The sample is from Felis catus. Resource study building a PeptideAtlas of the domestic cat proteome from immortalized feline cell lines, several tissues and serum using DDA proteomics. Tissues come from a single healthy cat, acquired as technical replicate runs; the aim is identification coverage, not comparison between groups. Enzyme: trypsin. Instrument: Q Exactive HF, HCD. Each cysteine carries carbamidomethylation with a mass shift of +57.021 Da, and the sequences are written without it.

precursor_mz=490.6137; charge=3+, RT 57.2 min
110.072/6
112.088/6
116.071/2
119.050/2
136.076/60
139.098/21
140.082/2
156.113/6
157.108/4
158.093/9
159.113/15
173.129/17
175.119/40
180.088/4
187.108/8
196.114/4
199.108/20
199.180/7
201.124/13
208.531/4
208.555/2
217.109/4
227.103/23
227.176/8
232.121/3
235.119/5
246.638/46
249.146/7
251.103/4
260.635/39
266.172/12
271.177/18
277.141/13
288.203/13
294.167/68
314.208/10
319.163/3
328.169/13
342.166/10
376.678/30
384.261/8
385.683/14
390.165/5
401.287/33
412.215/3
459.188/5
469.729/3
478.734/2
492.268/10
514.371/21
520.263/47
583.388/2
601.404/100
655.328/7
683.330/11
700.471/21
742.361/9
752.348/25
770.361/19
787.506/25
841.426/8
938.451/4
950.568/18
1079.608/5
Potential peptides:
* RHPEYSVSLLLR - secure, 99%
PTMs: none
Formula: C66H108N20O18
Monoisotopic mass: 1468.8150 Da
Error: +2.9 ppm
Intensity explained: 85%
Source protein: Albumin (ALB, P49064)
Location: 361-372
Organism: Felis catus
Order not fixed by the main ion series: R1-H2
Fragment ions: imm. H 110.072 | imm. R-NH3 112.088 | imm. Y 136.076 | y1-H2O 157.108 | y1-NH3 158.093 | internal SL-CO 173.129 | y1 175.119 | b3-H2O++ 187.108 | b3++ 196.114 | internal PE-CO 199.108 | internal LL-CO 199.180 | internal SL 201.124 | internal PE 227.103 | internal LL 227.176 | internal HP 235.119 | internal YS 251.103 | b4++ 260.635 | a2 266.172 | y2-NH3 271.177 | b2-NH3 277.141 | y2 288.203 | b2 294.167 | internal SLL 314.208 | b5++ 342.166 | b6-H2O++ 376.678 | y3-NH3 384.261 | b6++ 385.683 | internal PEY 390.165 | y3 401.287 | b8-H2O++ 469.729 | b8++ 478.734 | a4 492.268 | y4 514.371 | b4 520.263 | y5-H2O 583.388 | y5 601.404 | a5 655.328 | b5 683.330 | y6 700.471 | a6 742.361 | b6-H2O 752.348 | b6 770.361 | y7 787.506 | b8-H2O 938.451 | y8 950.568 | y9 1079.608